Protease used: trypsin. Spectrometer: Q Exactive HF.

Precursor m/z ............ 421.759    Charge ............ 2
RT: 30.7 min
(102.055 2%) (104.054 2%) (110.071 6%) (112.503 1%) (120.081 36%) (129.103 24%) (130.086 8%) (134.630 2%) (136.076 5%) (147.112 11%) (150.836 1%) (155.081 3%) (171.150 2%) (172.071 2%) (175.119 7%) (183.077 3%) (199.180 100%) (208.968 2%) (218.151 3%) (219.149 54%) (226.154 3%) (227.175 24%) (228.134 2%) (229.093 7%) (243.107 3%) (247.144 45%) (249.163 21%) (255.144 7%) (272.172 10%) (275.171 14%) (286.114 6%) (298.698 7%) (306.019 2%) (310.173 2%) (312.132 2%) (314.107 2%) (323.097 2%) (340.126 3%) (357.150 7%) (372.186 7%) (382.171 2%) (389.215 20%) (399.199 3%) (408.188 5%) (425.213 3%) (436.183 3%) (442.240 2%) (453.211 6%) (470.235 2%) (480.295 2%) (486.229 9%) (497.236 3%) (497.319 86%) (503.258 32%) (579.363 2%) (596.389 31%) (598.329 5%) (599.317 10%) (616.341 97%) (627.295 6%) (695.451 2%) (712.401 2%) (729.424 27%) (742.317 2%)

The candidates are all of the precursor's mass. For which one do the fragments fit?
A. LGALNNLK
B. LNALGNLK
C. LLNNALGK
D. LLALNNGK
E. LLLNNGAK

E, namely LLLNNGAK. The counts of b and y ions that match are 2 for A, 3 for B, 4 for C, 4 for D and 8 for E.

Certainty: very high
Explained peaks: 129.103: y1-H2O, 130.086: y1-NH3, 147.112: y1, 172.071: internal NG, 199.180: a2, 218.151: y2, 227.175: b2, 228.134: internal LN, 229.093: internal NN, 243.107: internal NGA, 275.171: y3, 286.114: internal NNG, 357.150: internal NNGA, 372.186: y4-NH3, 389.215: y4, 399.199: internal LNNG, 486.229: y5-NH3, 503.258: y5, 599.317: y6-NH3, 616.341: y6, 712.401: y7-NH3, 729.424: y7